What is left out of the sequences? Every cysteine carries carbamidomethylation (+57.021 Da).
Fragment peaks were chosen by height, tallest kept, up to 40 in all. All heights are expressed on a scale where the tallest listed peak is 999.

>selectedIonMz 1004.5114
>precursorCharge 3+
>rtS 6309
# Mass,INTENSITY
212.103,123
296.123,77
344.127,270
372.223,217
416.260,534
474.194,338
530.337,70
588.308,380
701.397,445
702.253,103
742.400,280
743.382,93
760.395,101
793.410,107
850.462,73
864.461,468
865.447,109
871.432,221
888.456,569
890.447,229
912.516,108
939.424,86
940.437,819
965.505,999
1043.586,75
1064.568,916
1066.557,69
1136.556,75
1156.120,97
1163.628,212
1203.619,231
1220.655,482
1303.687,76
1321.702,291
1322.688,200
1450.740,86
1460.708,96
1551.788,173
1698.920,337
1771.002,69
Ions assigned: 965.505 -> y9, 1064.568 -> y10, 888.456 -> b7, 416.260 -> y4, 1220.655 -> y12, 864.461 -> y8, 701.397 -> y7, 588.308 -> y6, 474.194 -> int PNFD, 1321.702 -> y13, 1203.619 -> y12-NH3, 871.432 -> b7-NH3, 1163.628 -> y11, 1551.788 -> y15, 212.103 -> int PN, 760.395 -> b6, 1460.708 -> b12, 1450.740 -> y14, 1303.687 -> y13-H2O
Candidate peptides:
1. KQIENFQPNFDVTETGVVTYIGDGIAR - very strong, 99%
Modified residues: none; Calculated mass: 3010.5036 Da; Precursor error: +2.9 ppm; Backbone bonds with an ion: 13 of 26; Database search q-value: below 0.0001; Source protein: ATP synthase subunit alpha (atpA, P95787); Neutral mass: 3010.512 Da; Order taken from the database: K1-F6, P8-V12, G22-D23, G24-R27

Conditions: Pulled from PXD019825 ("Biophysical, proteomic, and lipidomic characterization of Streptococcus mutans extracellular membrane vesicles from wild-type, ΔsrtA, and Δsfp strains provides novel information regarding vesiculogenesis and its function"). Sample organism: Streptococcus mutans serotype C. Conditions of this sample: material: cytoplasmic membrane; medium: Terleckyj defined medium; genotype: sfp deletion. The peptides come from proteins digested with trypsin. For these measurements the instrument was Q Exactive HF.